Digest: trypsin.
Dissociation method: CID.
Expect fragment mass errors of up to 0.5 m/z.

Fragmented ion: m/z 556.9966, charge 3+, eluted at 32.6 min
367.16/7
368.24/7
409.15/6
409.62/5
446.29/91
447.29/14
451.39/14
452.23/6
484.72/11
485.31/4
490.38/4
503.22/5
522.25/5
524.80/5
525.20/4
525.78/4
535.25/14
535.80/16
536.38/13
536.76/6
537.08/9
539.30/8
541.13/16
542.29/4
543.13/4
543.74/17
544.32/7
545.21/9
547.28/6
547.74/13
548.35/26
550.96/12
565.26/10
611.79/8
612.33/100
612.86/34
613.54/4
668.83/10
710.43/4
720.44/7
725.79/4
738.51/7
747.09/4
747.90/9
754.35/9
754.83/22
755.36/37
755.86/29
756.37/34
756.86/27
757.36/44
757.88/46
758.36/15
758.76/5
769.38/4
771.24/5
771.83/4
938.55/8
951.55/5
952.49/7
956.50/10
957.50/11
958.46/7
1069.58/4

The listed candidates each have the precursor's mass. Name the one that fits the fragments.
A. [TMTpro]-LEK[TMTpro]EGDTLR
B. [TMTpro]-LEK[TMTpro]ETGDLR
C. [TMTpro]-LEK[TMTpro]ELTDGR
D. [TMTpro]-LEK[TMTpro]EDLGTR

D, [TMTpro]-LEK[TMTpro]EDLGTR.

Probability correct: 0.95
Annotated peaks:
446.29 → y_4
447.29 → y_4 M+1
547.28 → b_2
550.96 → parent-H2O+++
612.33 → b_5++
668.83 → b_6++
747.90 → b_8++